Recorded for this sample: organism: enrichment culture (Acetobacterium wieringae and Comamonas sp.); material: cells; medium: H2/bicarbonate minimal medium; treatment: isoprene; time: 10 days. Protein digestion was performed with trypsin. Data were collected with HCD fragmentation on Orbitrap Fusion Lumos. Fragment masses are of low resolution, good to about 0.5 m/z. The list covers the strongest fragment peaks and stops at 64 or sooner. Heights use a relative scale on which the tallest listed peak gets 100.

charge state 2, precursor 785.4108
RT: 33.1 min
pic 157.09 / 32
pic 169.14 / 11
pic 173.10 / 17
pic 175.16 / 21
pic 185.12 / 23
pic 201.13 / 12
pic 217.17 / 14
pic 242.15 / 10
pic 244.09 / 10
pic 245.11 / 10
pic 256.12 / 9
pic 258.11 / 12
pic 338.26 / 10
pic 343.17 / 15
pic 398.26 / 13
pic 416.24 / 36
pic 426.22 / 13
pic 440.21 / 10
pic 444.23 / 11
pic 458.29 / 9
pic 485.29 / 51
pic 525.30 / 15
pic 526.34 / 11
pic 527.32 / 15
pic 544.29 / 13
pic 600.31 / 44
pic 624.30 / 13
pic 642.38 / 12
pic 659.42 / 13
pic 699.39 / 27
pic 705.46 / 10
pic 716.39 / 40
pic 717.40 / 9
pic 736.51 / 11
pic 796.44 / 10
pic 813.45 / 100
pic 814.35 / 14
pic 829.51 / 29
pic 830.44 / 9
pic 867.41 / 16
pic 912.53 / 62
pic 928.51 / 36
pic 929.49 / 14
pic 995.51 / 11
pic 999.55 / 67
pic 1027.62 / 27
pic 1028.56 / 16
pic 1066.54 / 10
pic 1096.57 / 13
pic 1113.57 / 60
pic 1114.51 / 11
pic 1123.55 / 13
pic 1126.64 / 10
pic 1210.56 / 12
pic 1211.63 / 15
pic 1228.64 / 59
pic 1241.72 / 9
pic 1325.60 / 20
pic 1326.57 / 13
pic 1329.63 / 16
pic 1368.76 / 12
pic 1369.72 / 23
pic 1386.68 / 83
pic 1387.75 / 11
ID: SLGADVVVIGDQPDGK [very strong, 99%]
Modifications: none
Elemental formula: C67H112N18O25
Monoisotopic mass: 1568.8046 Da
Bond coverage: 11 of 15
Precursor neutral mass: 1568.807 Da
Peak assignments:
ion	m/z
y7	716.39
y4	416.24
y9	928.51
y8	829.51
y10	1027.62
y7-NH3	699.39
y14	1369.72
a2	173.10
y10+i	1028.56
y5-NH3	527.32
b6-H2O	525.30
y9+i	929.49
y6	659.42
y4-H2O	398.26
b5-H2O	426.22
y5	544.29
b7-H2O	624.30
b2	201.13
b7	642.38
b3	258.11
b5	444.23
y11	1126.64
y8+i	830.44
y7+i	717.40
y12	1241.72